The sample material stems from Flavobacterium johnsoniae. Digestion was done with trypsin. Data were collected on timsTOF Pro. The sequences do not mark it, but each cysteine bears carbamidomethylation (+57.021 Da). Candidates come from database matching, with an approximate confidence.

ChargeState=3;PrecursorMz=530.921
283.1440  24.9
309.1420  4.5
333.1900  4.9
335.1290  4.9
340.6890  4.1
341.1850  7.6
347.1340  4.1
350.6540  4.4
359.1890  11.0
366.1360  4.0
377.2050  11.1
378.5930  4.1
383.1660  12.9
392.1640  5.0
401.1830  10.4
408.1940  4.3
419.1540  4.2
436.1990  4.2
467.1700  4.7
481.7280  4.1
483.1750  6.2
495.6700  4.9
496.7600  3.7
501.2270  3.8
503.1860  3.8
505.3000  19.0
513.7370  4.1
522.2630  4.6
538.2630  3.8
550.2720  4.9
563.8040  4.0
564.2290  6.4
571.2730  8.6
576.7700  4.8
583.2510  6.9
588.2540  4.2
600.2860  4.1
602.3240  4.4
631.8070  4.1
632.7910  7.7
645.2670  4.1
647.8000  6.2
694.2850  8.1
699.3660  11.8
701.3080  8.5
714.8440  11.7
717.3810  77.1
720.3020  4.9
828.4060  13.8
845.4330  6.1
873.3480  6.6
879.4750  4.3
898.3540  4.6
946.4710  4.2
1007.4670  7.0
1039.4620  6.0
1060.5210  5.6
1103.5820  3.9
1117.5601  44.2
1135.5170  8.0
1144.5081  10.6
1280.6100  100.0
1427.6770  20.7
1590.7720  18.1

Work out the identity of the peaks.
377.2050 = y3 +TEK; 505.3000 = y4 +K; 717.3810 = y6 +PD; 359.1890 = y6²⁺; 845.4330 = y7 +Q; 946.4710 = y8 +T; 1060.5210 = y9 +N; 1117.5601 = y10 +G; 1280.6100 = y11 +Y; 1427.6770 = y12 +F; 645.2670 = b5; 602.3240 = y5-H2O; 699.3660 = y6-H2O; 828.4060 = y7-NH3; 522.2630 = y9-NH3²⁺; 550.2720 = y10-H2O²⁺; 631.8070 = y11-H2O²⁺; 283.1440 = a2; 571.2730 = int PDKTE

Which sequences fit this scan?
1) YFYGNTQPDKTEK, 0.99

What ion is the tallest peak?
Ion: y11. m/z: 1280.6100. Corresponds to the last 11 residues (YGNTQPDKTEK), charge 1+.

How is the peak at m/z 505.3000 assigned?
m/z 505.3000 corresponds to y4, i.e. the last 4 residues (KTEK), charge 1+.

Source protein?
SusC/RagA family TonB-linked outer membrane protein (BKM63_18920, A0A1J7BQE2), residues 574 to 586 (not unique: other genes encoding it, 1).

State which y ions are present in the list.
y3, y4, y6, y7, y8, y9, y10, y11 and y12.